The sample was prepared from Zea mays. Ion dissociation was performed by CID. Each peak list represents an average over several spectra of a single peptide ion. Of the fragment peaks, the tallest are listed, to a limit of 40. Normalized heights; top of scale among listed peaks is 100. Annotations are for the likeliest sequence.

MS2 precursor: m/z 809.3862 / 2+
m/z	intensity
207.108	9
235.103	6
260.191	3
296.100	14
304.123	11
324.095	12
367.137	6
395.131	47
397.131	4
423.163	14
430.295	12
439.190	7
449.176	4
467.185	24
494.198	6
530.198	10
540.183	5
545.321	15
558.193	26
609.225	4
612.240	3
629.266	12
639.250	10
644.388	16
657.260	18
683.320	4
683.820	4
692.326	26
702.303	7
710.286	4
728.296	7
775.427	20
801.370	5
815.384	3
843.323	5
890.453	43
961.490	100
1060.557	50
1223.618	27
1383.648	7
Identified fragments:
  260.19 y2 +IK
  430.30 y4 +GL
  545.32 y5 +D
  644.39 y6 +V
  775.43 y7 +M
  890.45 y8 +D
  961.49 y9 +A
  1060.56 y10 +V
  1223.62 y11 +Y
  1383.65 y12 +C[Carbamidomethyl]
  692.33 y12++
  235.10 b2 +SF
  395.13 b3 +C[Carbamidomethyl]
  558.19 b4 +Y
  657.26 b5 +V
  728.30 b6 +A
  843.32 b7 +D
  683.32 y12-H2O++
  683.82 y12-NH3++
  540.18 b4-H2O
  639.25 b5-H2O
  710.29 b6-H2O
  207.11 a2
  367.14 a3
  530.20 a4
  629.27 a5
  296.10 internal C[Carbamidomethyl]Y-CO
  324.10 internal C[Carbamidomethyl]Y
  423.16 internal C[Carbamidomethyl]YV
  494.20 internal C[Carbamidomethyl]YVA
Matches:
1. SFC[Carbamidomethyl]YVADMVDGLIK (secure, 99%)
Chemical formula: C72H112N16O22S2 | Bonds covered: 10 of 13 | Order not fixed by the main ion series: S1-F2, G11-L12, I13-K14